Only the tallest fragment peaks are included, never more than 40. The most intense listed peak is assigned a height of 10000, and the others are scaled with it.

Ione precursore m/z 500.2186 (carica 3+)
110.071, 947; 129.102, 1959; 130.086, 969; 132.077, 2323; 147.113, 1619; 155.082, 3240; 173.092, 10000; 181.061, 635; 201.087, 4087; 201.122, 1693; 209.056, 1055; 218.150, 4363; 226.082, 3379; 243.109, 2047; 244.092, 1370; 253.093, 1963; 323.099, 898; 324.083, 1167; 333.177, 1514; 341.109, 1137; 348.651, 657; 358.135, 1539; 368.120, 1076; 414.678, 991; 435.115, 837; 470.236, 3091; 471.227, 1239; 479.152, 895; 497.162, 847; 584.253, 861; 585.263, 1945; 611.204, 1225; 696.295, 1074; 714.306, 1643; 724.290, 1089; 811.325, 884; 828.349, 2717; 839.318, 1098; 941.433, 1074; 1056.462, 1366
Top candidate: AENQDLNEDHDAK, 99%
PTMs: none
Chemical formula: C59H91N19O27
Calculated mass: 1497.6332 Da
Precursor error: +0.5 ppm
Matched intensity: 77%
Identified fragments: 147.113: y(1) | 218.150: y(2) | 333.177: y(3) | 470.236: y(4) | 585.263: y(5) | 714.306: y(6) | 828.349: y(7) | 414.678: y(7)++ | 941.433: y(8) | 1056.462: y(9) | 201.087: b(2) | 129.102: y(1)-H2O | 130.086: y(1)-NH3 | 201.122: y(2)-NH3 | 696.295: y(6)-H2O | 348.651: y(6)-H2O++ | 811.325: y(7)-NH3 | 584.253: y(10)-NH3++ | 173.092: a(2) | 226.082: internal-EN-H2O | 243.109: internal-NQ | 244.092: internal-EN | 253.093: internal-DH | 358.135: internal-NQD | 368.120: internal-DHD | 497.162: internal-EDHD | 110.071: imm(H)

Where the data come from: Conditions of this sample: run type: standard. Fragmentation = HCD. Source: synthetic peptides.